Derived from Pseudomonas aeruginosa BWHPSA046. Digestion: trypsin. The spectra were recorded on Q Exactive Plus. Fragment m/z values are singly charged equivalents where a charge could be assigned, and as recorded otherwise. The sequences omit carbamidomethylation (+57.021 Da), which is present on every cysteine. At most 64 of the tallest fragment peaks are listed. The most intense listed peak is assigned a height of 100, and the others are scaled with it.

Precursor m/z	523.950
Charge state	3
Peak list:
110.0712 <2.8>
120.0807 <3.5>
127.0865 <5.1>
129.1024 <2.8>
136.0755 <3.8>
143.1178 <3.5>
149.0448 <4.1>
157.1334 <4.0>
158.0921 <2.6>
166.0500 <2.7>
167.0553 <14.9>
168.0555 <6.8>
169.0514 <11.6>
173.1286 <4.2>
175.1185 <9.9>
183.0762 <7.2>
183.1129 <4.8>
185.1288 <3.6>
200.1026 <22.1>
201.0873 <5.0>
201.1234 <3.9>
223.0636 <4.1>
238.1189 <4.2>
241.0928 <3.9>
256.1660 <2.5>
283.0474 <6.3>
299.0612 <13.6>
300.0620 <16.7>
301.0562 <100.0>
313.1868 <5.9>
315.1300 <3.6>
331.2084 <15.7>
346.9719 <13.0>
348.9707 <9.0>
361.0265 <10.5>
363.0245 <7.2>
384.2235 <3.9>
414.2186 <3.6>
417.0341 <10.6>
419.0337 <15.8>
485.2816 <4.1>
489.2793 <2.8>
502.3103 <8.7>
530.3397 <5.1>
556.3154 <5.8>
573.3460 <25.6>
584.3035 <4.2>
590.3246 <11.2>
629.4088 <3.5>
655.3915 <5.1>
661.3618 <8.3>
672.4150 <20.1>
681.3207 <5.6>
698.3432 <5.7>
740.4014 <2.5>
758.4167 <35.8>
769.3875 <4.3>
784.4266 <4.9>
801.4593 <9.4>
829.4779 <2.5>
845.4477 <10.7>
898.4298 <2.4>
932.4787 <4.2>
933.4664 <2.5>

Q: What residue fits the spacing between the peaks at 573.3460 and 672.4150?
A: The step is 99.0690; valine (V) has residue mass 99.0684 and matches it.

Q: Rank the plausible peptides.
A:
1) AQLAAENAEVAK[+43.0058]GVR 0.90

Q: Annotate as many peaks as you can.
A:
- y1-NH3, 158.0921
- y1, 175.1185
- b2-NH3, 183.0762
- b2, 200.1026
- LAA internal, 256.1660
- b3, 313.1868
- AEN internal, 315.1300
- y3, 331.2084
- b4, 384.2235
- y4-NH3, 485.2816
- y4, 502.3103
- y5-NH3, 556.3154
- y5, 573.3460
- b6, 584.3035
- y6-NH3, 655.3915
- y6, 672.4150
- b7-NH3, 681.3207
- b7, 698.3432
- b8, 769.3875
- y7-NH3, 784.4266
- y7, 801.4593
- b9, 898.4298

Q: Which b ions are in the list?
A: b2, b3, b4, b6, b7, b8 and b9.